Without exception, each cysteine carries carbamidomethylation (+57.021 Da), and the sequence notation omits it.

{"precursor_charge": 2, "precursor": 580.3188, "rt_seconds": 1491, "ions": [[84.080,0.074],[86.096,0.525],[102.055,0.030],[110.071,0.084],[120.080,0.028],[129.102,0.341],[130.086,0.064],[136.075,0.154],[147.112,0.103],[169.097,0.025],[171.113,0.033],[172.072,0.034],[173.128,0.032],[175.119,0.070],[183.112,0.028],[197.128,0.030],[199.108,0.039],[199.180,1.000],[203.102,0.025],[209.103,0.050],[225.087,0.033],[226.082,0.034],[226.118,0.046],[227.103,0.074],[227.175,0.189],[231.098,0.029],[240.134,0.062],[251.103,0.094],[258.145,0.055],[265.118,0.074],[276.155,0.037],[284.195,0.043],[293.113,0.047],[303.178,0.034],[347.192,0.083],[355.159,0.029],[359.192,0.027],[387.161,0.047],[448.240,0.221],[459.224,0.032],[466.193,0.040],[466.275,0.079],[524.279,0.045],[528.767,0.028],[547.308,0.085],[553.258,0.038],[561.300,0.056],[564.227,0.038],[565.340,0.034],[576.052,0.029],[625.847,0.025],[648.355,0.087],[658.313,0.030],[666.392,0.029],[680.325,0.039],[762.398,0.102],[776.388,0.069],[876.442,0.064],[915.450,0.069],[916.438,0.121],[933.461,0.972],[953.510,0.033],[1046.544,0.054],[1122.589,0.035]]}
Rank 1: LIGNNTVTAEK (confident)
Mods: none
Elemental formula: C49H86N14O18
Theoretical neutral mass: 1158.6245 Da
Error: -1.2 ppm
Matched intensity: 71%
Bonds covered: 10 of 10
Precursor neutral mass: 1158.623 Da
Residues the ladder does not order: none
Matched peaks:
- y1, 147.11
- y2, 276.16
- y3, 347.19
- y4, 448.24
- y5, 547.31
- y6, 648.36
- y7, 762.40
- y8, 876.44
- y9, 933.46
- y10, 1046.54
- b2, 227.18
- b3, 284.20
- y1-H2O, 129.10
- y1-NH3, 130.09
- y2-H2O, 258.15
- y9-H2O, 915.45
- y9-NH3, 916.44
- a2, 199.18
- int IG, 171.11
- int GN, 172.07
- int GNNT, 387.16
- imm K-NH3, 84.08
- imm L/I, 86.10
- imm E, 102.06

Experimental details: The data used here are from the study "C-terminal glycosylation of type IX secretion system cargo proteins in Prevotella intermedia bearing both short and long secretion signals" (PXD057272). Sample origin: Prevotella intermedia ATCC 25611 = DSM 20706. Conditions of this sample: strain: ATCC 25611; medium: brain-heart infusion and tryptic soy broth with hemin, vitamin K and cysteine; time: 24 h growth. Digestion of the proteins employed trypsin. Which instrument? Orbitrap Fusion Lumos.